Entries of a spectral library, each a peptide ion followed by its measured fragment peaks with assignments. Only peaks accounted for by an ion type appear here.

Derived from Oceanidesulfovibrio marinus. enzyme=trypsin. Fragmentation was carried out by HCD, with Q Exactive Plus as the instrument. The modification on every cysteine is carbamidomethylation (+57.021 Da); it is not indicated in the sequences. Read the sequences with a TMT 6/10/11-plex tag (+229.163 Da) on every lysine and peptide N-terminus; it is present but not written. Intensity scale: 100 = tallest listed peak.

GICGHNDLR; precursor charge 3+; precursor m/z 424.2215
110.071[85] immonium H
112.087[14] immonium R-NH3
133.043[16] immonium C(cam)
157.108[3] y1-H2O
158.092[25] y1-NH3
175.119[58] y1
230.077[3] internal ND
230.170[17] whole tag
271.175[4] y2-NH3
287.191[11] b1
288.203[100] y2
327.669[8] y5^2
367.134[5] internal HND
372.280[8] a2
377.697[8] b5^2
400.275[20] b2
403.231[10] y3
418.217[3] prec-H2O^3
418.548[5] prec-NH3^3
418.881[6] prec-NH3^3 iso1
434.719[4] b6^2
483.223[4] b7-H2O^2
483.720[4] b7-NH3^2
492.232[32] b7^2
500.249[3] y4-NH3
517.271[25] y4
532.311[5] a3
560.303[17] b3
589.332[4] a4
617.322[30] b4
637.307[3] y5-NH3
654.332[4] y5
711.348[4] y6
ID confidence: 99%

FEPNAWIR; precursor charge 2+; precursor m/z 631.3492
120.081[14] immonium F
158.092[12] y1-NH3
159.091[69] immonium W
175.119[100] y1
230.170[94] whole tag
271.176[18] y2-NH3
288.202[10] y2
349.244[14] a1
377.238[22] b1
457.255[9] y3-NH3
478.287[13] a2
506.281[54] b2
622.838[8] prec-NH3^2
689.380[7] a4
717.376[12] b4
756.414[60] y6
760.420[9] a5
788.412[50] b5
885.459[13] y7
946.499[8] a6
974.495[35] b6
1087.568[9] b7
ID confidence: 99%

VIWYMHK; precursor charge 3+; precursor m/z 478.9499
104.053[29] immonium M
110.071[42] immonium H
136.075[62] immonium Y
159.091[26] immonium W
230.170[47] whole tag
257.170[55] y2^2
269.106[3] internal MH
301.243[6] a1
322.690[8] y3^2
329.237[18] b1
376.275[100] y1
414.327[3] a2
442.321[36] b2
495.322[3] y2-H2O
513.333[54] y2
600.404[5] a3
628.400[46] b3
644.374[16] y3
763.470[4] a4
791.463[30] b4
807.436[4] y4
922.502[8] b5
ID confidence: 99%

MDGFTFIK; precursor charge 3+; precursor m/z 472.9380
120.081[100] immonium F
221.128[10] internal FT-CO
230.170[19] whole tag
231.113[1] internal FT-H2O
233.165[9] internal FI-CO
245.183[2] y2^2
249.123[3] internal FT
261.160[1] internal FI
359.249[2] y1-NH3
361.210[3] b1
376.275[97] y1
476.237[11] b2
489.359[52] y2
533.258[23] b3
636.428[17] y3
652.332[13] a4
680.327[22] b4
753.380[4] a5
763.364[18] b5-H2O
781.374[16] b5
900.447[3] a6
910.431[2] b6-H2O
928.443[5] b6
ID confidence: 99%

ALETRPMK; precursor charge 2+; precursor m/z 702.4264
112.087[3] immonium R-NH3
230.170[74] whole tag
273.212[7] a1
301.207[14] b1
376.275[16] y1
414.292[9] b2
431.262[24] y5^2
514.792[4] b7^2
543.333[20] b3
604.368[25] y3
693.416[10] prec-H2O^2
693.913[100] prec-NH3^2
800.482[11] b5
861.515[14] y5
1028.575[4] b7
1103.646[9] y7
ID confidence: 85%